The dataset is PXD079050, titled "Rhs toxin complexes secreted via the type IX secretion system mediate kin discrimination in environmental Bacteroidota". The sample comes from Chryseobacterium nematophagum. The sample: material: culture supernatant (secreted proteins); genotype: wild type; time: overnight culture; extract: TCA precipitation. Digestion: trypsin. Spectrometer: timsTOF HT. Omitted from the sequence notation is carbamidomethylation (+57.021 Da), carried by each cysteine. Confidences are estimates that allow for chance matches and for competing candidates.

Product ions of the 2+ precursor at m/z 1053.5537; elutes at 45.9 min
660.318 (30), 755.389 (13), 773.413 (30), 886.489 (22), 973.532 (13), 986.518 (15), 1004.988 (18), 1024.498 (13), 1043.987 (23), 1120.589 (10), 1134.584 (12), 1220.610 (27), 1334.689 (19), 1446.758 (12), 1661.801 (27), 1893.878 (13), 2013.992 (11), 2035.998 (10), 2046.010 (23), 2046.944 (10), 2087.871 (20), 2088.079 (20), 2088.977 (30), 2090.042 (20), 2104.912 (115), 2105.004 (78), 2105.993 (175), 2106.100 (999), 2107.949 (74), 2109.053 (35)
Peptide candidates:
#1 SEKSEVIISFPNSEGILEK, probability 90%
Formula: C93H152N22O33
Intensity explained: 61%
Neutral mass: 2105.093 Da
Cleavage: one end was not made by the enzyme
Residues the ladder does not order: S1-V6, P11-K19
Assigned peaks:
660.318 30 b6+
755.389 13 b7-H2O+
773.413 30 b7+
886.489 22 b8+
973.532 13 b9+
986.518 15 y9+
1004.988 18 unassigned
1024.498 13 unassigned
1043.987 23 unassigned
1120.589 10 b10+
1134.584 12 unassigned
1220.610 27 y11+
1334.689 19 unassigned
1446.758 12 y13+
1661.801 27 unassigned
1893.878 13 unassigned
2013.992 11 unassigned
2035.998 10 unassigned
2046.010 23 unassigned
2046.944 10 unassigned
2087.871 20 unassigned
2088.079 20 unassigned
2088.977 30 unassigned
2090.042 20 unassigned
2104.912 115 unassigned
2105.004 78 unassigned
2105.993 175 unassigned
2106.100 999 parent+
2107.949 74 unassigned
2109.053 35 unassigned